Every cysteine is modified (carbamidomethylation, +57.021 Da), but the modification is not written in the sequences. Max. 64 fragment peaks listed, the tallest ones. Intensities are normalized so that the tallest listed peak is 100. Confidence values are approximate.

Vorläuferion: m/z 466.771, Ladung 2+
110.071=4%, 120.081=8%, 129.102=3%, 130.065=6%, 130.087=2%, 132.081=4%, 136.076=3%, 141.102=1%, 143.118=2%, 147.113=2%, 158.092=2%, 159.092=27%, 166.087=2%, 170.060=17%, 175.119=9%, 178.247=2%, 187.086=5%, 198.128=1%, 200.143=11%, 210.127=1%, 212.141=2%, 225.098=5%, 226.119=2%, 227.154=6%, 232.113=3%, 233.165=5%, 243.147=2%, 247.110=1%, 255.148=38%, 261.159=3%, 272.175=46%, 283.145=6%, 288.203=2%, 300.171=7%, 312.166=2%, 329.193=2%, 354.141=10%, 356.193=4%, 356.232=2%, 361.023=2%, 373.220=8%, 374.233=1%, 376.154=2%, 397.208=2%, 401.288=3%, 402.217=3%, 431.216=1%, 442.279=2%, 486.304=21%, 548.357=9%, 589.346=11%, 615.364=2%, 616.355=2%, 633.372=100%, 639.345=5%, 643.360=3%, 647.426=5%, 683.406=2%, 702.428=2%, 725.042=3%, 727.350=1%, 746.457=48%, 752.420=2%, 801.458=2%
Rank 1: WLFITPR [very high]
Modified residues: none; Molecular formula: C47H69N11O9; Cleavages seen: 6 of 6; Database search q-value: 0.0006; Measured neutral mass: 931.527 Da; Order not shown by the fragments: none
Peak assignments:
110.071=4% "?", 120.081=8% "immonium F", 129.102=3% "?", 130.065=6% "?", 130.087=2% "?", 132.081=4% "?", 136.076=3% "?", 141.102=1% "?", 143.118=2% "?", 147.113=2% "?", 158.092=2% "y1-NH3+", 159.092=27% "immonium W", 166.087=2% "?", 170.060=17% "?", 175.119=9% "y1+", 178.247=2% "?", 187.086=5% "?", 198.128=1% "?", 200.143=11% "?", 210.127=1% "?", 212.141=2% "?", 225.098=5% "?", 226.119=2% "?", 227.154=6% "?", 232.113=3% "?", 233.165=5% "internal LF-CO", 243.147=2% "?", 247.110=1% "?", 255.148=38% "y2-NH3+", 261.159=3% "internal LF", 272.175=46% "y2+", 283.145=6% "?", 288.203=2% "?", 300.171=7% "b2+", 312.166=2% "?", 329.193=2% "?", 354.141=10% "?", 356.193=4% "y3-NH3+", 356.232=2% "?", 361.023=2% "?", 373.220=8% "y3+", 374.233=1% "?", 376.154=2% "?", 397.208=2% "?", 401.288=3% "?", 402.217=3% "?", 431.216=1% "?", 442.279=2% "?", 486.304=21% "y4+", 548.357=9% "?", 589.346=11% "?", 615.364=2% "y5-H2O+", 616.355=2% "?", 633.372=100% "y5+", 639.345=5% "?", 643.360=3% "b5-H2O+", 647.426=5% "?", 683.406=2% "?", 702.428=2% "?", 725.042=3% "?", 727.350=1% "?", 746.457=48% "y6+", 752.420=2% "?", 801.458=2% "?"

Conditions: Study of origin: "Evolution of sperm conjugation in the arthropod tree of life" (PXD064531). Sample conditions: organism: Cuerna striata; material: spermatostyles (pooled from several males); extract: SDS-PAGE gel slice, in-gel tryptic digest; fraction: gel slice 2. Cleaved with trypsin. Spectra from Orbitrap Fusion Lumos.